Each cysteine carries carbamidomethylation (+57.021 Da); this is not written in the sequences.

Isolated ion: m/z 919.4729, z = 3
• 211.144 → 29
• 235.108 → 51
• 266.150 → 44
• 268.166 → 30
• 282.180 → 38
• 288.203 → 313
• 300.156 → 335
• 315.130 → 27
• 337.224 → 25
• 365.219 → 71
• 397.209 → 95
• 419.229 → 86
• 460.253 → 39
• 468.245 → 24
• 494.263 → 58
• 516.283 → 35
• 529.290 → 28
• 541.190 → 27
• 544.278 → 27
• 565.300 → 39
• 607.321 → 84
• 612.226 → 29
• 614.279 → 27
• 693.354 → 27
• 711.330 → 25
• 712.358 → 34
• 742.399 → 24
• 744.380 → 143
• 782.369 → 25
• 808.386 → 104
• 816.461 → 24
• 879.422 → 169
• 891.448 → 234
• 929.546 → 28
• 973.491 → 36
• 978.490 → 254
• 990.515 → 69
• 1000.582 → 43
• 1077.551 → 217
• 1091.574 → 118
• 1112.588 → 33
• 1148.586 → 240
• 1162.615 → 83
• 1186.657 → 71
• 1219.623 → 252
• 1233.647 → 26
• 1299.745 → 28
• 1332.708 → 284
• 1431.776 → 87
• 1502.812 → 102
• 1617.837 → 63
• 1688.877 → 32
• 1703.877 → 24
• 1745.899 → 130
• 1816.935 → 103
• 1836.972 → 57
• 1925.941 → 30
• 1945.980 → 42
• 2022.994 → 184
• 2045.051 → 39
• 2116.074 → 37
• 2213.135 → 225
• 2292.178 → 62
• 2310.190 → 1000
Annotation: 266.15 -> PPA internal | 268.17 -> PAV internal | 288.20 -> y2 | 300.16 -> b3 | 315.13 -> AGAD internal | 365.22 -> PPAV internal | 397.21 -> PAVE internal | 460.25 -> y4 | 468.25 -> PAVEA internal | 494.26 -> PPAVE internal | 516.28 -> a5 | 544.28 -> b5 | 565.30 -> PPAVEA internal | 607.32 -> y5 | 744.38 -> y6 | 891.45 -> y7 | 973.49 -> y19²⁺ | 990.52 -> y8 | 1077.55 -> y9 | 1148.59 -> y10 | 1219.62 -> y11 | 1332.71 -> y12 | 1431.78 -> y13 | 1502.81 -> y14 | 1617.84 -> y15 | 1688.88 -> y16 | 1745.90 -> y17 | 1816.94 -> y18 | 1945.98 -> y19 | 2045.05 -> y20 | 2116.07 -> y21 | 2213.14 -> y22 | 2292.18 -> y23-H2O | 2310.19 -> y23
Putative peptide: LADFPPAVEAGADAVLAASVFHFGDLR
Confidence: 0.99
PTMs: none
Formula: C127H190N32O37
Calculated monoisotopic mass: 2755.3970 Da
Precursor error: -0.0 ppm
Explained intensity: 73%
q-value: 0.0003
Source protein: Imidazole glycerol phosphate synthase subunit HisF (hisF, A0ABY3ZAU6)
Residues: 209-235
Observed mass: 2755.397 Da

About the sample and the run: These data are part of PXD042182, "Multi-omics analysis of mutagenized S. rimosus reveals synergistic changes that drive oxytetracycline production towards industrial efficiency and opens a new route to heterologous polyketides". Derived from Streptomyces rimosus subsp. rimosus. Recorded for this sample: material: cells. Enzyme: trypsin. Spectrometer: Q Exactive HF. Charge deconvolution was applied to those fragments whose charge was readable.